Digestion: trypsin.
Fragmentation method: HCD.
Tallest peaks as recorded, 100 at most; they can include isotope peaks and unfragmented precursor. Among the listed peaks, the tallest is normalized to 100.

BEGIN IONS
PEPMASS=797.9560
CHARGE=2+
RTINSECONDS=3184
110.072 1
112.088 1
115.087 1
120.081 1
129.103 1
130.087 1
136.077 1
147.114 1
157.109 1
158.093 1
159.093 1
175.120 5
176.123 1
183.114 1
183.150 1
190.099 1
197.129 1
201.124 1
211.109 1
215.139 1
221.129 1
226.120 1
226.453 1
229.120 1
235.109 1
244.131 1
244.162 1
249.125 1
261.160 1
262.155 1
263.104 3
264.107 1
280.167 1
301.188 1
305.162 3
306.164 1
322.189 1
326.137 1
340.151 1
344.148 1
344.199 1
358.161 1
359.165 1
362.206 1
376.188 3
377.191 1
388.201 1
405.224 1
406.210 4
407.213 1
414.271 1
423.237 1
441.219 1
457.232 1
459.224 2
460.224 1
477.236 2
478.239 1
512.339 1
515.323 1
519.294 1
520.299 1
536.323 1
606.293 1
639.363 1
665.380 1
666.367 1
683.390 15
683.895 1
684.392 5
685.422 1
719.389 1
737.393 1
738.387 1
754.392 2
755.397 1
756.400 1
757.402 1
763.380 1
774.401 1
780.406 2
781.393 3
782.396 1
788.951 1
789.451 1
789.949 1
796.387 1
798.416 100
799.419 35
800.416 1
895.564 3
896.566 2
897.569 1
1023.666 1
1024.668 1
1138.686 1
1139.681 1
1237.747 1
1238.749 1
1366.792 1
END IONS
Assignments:
| m/z | ion |
|---|---|
| 129.103 | y1-H2O |
| 130.087 | y1-NH3 |
| 147.114 | y1 |
| 201.124 | a2 |
| 211.109 | b2-H2O |
| 229.120 | b2 |
| 244.162 | y2 |
| 301.188 | y3 |
| 340.151 | b3-H2O |
| 358.161 | b3 |
| 359.165 | b3 isotope |
| 414.271 | y4 |
| 457.232 | b4 |
| 512.339 | y10^2+ |
| 515.323 | y5 |
| 639.363 | b12-NH3^2+ |
| 685.422 | y7 |
| 788.951 | precursor-H2O^2+ |
| 789.451 | precursor-H2O^2+ isotope |
| 789.949 | precursor-H2O^2+ 2nd isotope |
| 895.564 | y9 |
| 896.566 | y9 isotope |
| 897.569 | y9 2nd isotope |
| 1023.666 | y10 |
| 1024.668 | y10 isotope |
| 1138.686 | y11 |
| 1139.681 | y11 isotope |
| 1237.747 | y12 |
| 1238.749 | y12 isotope |
| 1366.792 | y13 |
Call: EVEVDKPLGLTLGPK (confidence 99%)
Modified residues: none; Theoretical neutral mass: 1593.8978 Da; Precursor error: -0.2 ppm; Bonds covered: 11 of 14; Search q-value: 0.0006; Stretches of unproven order: E1-V2, P7-L8, G9-L10